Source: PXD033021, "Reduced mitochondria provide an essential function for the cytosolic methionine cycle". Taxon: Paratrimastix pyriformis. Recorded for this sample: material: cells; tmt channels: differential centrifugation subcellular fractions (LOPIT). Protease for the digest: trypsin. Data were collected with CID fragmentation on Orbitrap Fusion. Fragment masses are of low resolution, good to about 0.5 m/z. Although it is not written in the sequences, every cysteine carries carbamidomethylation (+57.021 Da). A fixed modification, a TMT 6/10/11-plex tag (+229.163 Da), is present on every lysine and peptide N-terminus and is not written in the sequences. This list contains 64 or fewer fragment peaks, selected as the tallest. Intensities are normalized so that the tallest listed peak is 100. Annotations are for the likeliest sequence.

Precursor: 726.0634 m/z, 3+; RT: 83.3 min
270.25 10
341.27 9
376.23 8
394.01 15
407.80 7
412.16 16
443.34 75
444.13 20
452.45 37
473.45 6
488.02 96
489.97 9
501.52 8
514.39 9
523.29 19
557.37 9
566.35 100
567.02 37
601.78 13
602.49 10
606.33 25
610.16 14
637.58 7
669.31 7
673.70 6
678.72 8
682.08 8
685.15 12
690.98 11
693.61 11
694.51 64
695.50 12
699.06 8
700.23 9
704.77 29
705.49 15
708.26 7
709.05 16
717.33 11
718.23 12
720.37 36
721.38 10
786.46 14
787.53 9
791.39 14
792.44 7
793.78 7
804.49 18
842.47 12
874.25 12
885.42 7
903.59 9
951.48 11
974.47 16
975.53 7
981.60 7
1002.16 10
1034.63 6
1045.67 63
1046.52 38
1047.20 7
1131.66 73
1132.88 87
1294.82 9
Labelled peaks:
452.45 → b7^2+ or y14-H2O^3+
488.02 → b8^2+
557.37 → y11-H2O^2+
566.35 → y11^2+
601.78 → y12^2+
606.33 → b4
637.58 → y13^2+
693.61 → b13^2+
791.39 → y7
792.44 → y7 M+1
804.49 → b6
885.42 → b7-H2O
903.59 → b7
974.47 → b8
975.53 → b8 M+1
1034.63 → y10
1045.67 → b9
1046.52 → b9 M+1
1131.66 → y11
Sequence: M[Oxidation]SAAPTVAAPGDAAPVVLHR
Chance of being right: 90%
Close rivals: none
Modified residues: oxidation on M1 | Calculated mass: 2175.1673 Da | Matched intensity: 43% | Cleavages seen: 7 of 19 | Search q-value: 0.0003 | Protein: rRNA-processing protein PIN domain protein (PAPYR_10415, A0ABQ8UBQ0) | Taxon: Paratrimastix pyriformis | Order taken from the database: M1-A4, P5-T6, G11-A13, A14-R20